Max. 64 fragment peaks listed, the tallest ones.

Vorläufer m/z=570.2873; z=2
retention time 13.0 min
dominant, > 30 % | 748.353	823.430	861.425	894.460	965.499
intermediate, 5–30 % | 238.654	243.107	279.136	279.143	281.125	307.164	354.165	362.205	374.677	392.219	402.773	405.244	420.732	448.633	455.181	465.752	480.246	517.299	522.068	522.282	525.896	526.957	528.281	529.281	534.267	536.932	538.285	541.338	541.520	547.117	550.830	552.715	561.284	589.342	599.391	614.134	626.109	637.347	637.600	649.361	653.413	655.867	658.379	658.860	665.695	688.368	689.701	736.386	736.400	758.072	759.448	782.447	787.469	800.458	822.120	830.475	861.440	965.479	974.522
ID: SSAASSKELLM(ox)
Posterior probability: 99%
PTMs: oxidation on M11
Chemical formula: C46H82N12O19S
Calculated monoisotopic mass: 1138.5540 Da
Intensity explained: 39%
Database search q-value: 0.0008
Protein's organism: Mus musculus
Precursor neutral mass: 1138.560 Da
Marked peaks:
- y7, 823.430
- y8, 894.460
- y9, 965.499
- b8, 748.353
- b9, 861.425
- y6, 736.386
- y2, 279.136
- b10, 974.522
- precursor-64^2, 538.285
- y5, 649.361
- precursor-18^2, 561.284
- y3, 392.219
- b8^2, 374.677

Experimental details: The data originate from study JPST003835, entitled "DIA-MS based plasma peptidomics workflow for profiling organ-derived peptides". Derived from Mus musculus. These are peptides measured without any protease digest. Spectrometer: timsTOF HT.